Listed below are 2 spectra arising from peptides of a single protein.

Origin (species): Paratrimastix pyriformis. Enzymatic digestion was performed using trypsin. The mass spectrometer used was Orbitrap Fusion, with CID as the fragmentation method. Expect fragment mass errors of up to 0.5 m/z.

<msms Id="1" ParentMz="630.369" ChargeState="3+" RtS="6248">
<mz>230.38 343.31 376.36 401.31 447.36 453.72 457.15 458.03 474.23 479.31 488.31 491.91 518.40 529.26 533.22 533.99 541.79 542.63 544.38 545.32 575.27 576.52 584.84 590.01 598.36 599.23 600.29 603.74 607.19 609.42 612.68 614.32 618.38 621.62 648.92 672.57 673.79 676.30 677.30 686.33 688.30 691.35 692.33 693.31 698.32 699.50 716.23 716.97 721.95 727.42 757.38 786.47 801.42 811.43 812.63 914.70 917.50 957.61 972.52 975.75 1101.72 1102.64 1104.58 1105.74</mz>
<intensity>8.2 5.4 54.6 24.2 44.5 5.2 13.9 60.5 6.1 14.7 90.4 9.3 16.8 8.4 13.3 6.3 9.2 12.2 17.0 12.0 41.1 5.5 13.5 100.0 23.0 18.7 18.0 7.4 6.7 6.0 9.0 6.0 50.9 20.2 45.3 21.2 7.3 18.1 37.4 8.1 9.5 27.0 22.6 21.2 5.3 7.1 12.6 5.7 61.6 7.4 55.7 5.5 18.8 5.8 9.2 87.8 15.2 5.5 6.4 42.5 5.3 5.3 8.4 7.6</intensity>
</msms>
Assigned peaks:
- y1 +K(+229.16), 376.36
- y2 +A, 447.36
- y3 +A, 518.40
- y4 +G, 575.27
- y5 +T, 676.30
- y8 +PTT, 975.75
- y8^2, 488.31
- b5, 688.30
- b6 +I, 801.42
- b7 +I, 914.70
- b7^2, 458.03
- b12^2, 686.33
- b13^2 +A, 721.95
- b14^2 +A, 757.38
- y8-18, 957.61
- y8-18^2, 479.31
- b10-18^2, 598.36
- b11-18^2, 648.92
Call: (+229.16)-AAAMNIIPTTTGAAK(+229.16) 99%

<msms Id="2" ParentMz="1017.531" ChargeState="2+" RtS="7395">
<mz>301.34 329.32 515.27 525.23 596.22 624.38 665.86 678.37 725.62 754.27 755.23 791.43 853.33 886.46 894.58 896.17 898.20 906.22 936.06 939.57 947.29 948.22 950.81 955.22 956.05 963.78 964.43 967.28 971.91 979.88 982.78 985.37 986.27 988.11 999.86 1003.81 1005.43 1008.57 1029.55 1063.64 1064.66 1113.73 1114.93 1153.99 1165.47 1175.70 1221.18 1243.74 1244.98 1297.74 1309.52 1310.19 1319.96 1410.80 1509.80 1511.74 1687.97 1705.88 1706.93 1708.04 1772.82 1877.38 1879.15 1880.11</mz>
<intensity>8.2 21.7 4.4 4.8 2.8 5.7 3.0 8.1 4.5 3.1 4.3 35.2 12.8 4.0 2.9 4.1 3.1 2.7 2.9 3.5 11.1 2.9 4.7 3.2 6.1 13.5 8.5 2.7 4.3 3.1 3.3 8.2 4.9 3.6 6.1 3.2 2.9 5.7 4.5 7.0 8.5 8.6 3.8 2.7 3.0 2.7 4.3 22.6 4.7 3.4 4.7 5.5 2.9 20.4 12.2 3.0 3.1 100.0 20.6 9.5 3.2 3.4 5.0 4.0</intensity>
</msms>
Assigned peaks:
- y5, 678.37
- y6 +L, 791.43
- y8 +VD, 1005.43
- y9 +C(+57.02), 1165.47
- y11 +GS, 1309.52
- y12 +T, 1410.80
- y13 +V, 1509.80
- y15 +PV, 1705.88
- y15^2, 853.33
- b1 +(+229.16)-V, 329.32
- b4 +PVV, 624.38
- b5 +T, 725.62
- b8 +GSC(+57.02), 1029.55
- b10 +VD, 1243.74
- b14, 1772.82
- y15-18, 1687.97
- a1, 301.34
- p-18^2, 1008.57
- y15 isotope, 1706.93
Call: (+229.16)-VPVVTGSC(+57.02)VDLTWESR 99%

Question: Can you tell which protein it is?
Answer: Glyceraldehyde-3-phosphate dehydrogenase (GAPDH3, A0SNX1).

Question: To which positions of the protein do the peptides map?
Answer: AAAMNIIPTTTGAAK (215-229), VPVVTGSCVDLTWESR (249-264).

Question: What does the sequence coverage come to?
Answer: That is 31 of 351 residues, so 9%.